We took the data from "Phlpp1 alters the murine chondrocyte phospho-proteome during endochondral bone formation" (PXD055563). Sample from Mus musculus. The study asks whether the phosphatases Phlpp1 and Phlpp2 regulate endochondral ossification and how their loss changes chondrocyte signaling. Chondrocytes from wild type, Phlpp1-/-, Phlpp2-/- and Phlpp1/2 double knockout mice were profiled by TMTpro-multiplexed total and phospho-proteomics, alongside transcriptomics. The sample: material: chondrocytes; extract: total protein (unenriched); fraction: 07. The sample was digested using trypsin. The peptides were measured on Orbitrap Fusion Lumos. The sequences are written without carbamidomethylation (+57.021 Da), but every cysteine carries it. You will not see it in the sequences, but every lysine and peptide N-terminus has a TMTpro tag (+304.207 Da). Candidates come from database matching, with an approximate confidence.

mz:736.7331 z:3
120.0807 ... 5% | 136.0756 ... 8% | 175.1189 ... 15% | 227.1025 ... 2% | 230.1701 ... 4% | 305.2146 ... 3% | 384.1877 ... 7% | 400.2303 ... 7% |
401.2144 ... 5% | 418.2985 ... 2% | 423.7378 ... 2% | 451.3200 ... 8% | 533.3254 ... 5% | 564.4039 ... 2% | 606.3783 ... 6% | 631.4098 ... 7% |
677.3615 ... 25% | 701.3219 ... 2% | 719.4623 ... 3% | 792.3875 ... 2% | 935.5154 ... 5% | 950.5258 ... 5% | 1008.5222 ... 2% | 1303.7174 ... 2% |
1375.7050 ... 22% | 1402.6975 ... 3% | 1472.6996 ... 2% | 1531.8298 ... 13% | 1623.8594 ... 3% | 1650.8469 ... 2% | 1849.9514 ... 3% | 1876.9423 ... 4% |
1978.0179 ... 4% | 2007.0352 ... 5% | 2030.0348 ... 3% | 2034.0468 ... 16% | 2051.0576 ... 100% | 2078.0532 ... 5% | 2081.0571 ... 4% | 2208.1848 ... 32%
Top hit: STLINSLFLTDLYPER with a sodium ion in place of a proton (+21.982 Da); the site is not settled
P(correct): 40%
Neutral mass: 2207.177 Da
Assigned peaks:
175.1189  y1
401.2144  y3
677.3615  y5
606.3783  b3
719.4623  b4
1531.8298  b11
384.1877  y3-17
1472.6996  y12-17
2208.1848  precursor
120.0807  immonium F
136.0756  immonium Y
305.2146  cleaved tag